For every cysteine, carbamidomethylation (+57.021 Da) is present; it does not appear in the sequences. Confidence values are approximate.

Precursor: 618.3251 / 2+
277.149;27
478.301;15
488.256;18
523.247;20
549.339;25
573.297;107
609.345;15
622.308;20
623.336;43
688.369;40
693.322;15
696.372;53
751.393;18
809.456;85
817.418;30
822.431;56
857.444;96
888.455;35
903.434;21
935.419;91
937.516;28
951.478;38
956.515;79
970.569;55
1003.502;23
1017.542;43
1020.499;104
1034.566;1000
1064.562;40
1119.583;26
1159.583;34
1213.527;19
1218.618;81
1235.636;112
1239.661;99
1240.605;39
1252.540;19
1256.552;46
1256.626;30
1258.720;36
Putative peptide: SNPQLM(ox)AAFIK
Posterior probability: 0.99
Competing matches: n/a
Modified residues: oxidation on M6 | Mass error: -1.9 ppm | Share of listed intensity explained: 52% | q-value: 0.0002
Labelled peaks:
y4	478.301
y5	549.339
y6	696.372
y7	809.456
y8	937.516
y9	1034.566
y9-CH4SO	970.569
y9-NH3	1017.542
b5-NH3	523.247
p	1235.636

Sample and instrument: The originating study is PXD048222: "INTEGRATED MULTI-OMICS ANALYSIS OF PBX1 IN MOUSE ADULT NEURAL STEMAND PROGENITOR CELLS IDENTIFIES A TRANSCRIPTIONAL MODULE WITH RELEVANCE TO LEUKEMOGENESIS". The biological material was derived from Mus musculus. Digestion was done with trypsin. The measurements were made on timsTOF Pro 2. The peak lists were processed by MaxQuant, which moves fragments of known charge to their 1+ m/z.